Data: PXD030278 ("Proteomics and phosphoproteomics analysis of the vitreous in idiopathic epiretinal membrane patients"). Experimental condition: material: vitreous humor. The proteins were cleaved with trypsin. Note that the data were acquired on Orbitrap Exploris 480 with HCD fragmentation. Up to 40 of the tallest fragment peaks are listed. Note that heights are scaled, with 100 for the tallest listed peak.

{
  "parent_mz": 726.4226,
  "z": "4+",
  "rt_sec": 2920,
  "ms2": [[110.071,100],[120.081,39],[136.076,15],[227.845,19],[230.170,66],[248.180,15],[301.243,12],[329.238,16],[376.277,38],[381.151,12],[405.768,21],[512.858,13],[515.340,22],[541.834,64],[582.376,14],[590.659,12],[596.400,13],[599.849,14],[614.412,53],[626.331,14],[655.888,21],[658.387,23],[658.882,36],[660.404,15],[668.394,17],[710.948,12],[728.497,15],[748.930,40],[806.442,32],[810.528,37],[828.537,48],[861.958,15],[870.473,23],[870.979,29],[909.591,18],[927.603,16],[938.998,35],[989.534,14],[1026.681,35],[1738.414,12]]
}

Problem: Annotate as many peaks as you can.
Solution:
y1 376.277
y3 668.394
y5^2 541.834
y7^2 655.888
y8^2 748.930
y9^2 806.442
y10^2 870.473
y11^2 938.998
y11^3 626.331
b1 329.238
b3 515.340
b4 614.412
b6 828.537
b7 927.603
b8 1026.681
b9^2 582.376
y10-NH3^2 861.958
b4-H2O 596.400
b6-H2O 810.528
b7-H2O 909.591
a1 301.243
internal HQD 381.151
imm(H) 110.071
imm(Y) 136.076
whole tag 230.170
y10^2 13C 870.979

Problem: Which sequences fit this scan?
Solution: [TMT6plex]-VVSVLTVVHQDWLN[Deamidated]GK[TMT6plex]EYK[TMT6plex], near certain

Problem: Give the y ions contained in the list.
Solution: y1, y3, y5, y7, y8, y9, y10 and y11.